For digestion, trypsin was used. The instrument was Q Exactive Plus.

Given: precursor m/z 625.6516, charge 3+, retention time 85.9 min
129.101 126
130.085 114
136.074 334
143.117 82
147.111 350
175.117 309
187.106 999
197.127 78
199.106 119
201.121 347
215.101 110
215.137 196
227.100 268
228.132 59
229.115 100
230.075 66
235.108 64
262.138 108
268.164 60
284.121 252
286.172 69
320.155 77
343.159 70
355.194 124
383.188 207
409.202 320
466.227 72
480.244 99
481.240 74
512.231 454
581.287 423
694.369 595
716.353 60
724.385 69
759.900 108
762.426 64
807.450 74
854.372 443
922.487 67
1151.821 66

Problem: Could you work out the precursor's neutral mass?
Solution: Neutral mass: 1873.933 Da; formula: (m/z − 1.00728) × 3.

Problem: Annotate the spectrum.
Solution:
ion	m/z
y1	147.111
y2	262.138
y3	409.202
y4	480.244
y5	581.287
y6	694.369
y7	807.450
y8	922.487
b2	215.101
y1-H2O	129.101
y1-NH3	130.085
a2	187.106
int VP	197.127
int PE-CO	199.106
int VE-CO	201.121
int LT	215.137
int PE	227.100
int IN	228.132
int VE	229.115
int ND	230.075
int LTA-H2O	268.164
int PEG	284.121
int LTA	286.172
int TAF	320.155
int IND	343.159
int VPEG	383.188
int PEGVE	512.231

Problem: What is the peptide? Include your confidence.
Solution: DVPEGVEINDILTAFDK (confidence 99%)

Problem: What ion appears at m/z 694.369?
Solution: The peak at m/z 694.369 is the ion y6, which here means the last 6 residues (LTAFDK), charge 1+.

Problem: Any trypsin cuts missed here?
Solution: Zero missed sites.